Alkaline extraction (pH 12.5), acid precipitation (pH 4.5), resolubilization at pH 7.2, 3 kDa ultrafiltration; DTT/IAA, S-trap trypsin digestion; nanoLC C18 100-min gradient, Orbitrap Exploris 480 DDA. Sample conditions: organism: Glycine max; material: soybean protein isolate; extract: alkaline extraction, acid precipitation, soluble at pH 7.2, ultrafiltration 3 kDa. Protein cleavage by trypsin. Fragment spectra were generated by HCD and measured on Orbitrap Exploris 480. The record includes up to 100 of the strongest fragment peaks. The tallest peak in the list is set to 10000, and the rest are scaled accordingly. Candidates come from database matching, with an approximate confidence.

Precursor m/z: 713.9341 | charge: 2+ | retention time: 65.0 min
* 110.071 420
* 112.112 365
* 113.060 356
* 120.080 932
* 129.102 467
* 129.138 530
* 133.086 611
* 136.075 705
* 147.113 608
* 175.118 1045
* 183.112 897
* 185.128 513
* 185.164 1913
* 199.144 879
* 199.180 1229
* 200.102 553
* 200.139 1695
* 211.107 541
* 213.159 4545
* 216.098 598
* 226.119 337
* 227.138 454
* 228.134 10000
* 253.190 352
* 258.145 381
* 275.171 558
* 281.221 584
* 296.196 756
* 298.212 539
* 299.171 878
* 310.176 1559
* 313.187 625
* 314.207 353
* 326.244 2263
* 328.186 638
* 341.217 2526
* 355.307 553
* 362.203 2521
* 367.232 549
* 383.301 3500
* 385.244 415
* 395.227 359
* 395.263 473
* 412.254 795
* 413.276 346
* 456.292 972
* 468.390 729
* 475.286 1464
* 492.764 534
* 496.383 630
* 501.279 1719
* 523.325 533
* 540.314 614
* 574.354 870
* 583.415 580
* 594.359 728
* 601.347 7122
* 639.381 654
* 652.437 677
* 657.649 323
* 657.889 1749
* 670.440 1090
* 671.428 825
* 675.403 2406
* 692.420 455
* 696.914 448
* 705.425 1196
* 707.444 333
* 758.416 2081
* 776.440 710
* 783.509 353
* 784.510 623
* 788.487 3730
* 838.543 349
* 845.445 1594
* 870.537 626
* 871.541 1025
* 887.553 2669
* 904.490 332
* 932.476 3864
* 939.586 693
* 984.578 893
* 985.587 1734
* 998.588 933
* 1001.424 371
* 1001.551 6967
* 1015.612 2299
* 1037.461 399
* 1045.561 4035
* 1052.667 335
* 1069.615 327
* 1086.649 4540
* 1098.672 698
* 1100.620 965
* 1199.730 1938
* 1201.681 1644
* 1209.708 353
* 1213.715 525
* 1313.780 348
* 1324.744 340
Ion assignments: 147.11 y1 | 275.17 y2 | 362.20 y3 | 475.29 y4 | 574.35 y5 | 675.40 y6 | 788.49 y7 | 887.55 y8 | 1015.61 y9 | 1086.65 y10 | 1199.73 y11 | 1313.78 y12 | 228.13 b2 | 341.22 b3 | 412.25 b4 | 540.31 b5 | 639.38 b6 | 129.10 y1-H2O | 258.15 y2-NH3 | 998.59 y9-NH3 | 1069.62 y10-NH3 | 211.11 b2-NH3 | 395.23 b4-NH3 | 200.14 a2 | 705.43 precursor-NH3(2+) | 296.20 int(VLT-H2O) | 299.17 int(NIA) | 313.19 int(IAQ) | 314.21 int(VLT) | 413.28 int(VLTV)
Candidate: LNIAQVLTVISQK, 99%
Chemical formula: C64H115N17O19
Monoisotopic mass: 1425.8555 Da
Explained intensity: 37%
Cleavages seen: 12 of 12
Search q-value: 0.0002
From protein: 60S ribosomal protein L35 (LOC100305671, C6SW56)
Observed mass: 1425.854 Da
Residues the ladder does not order: none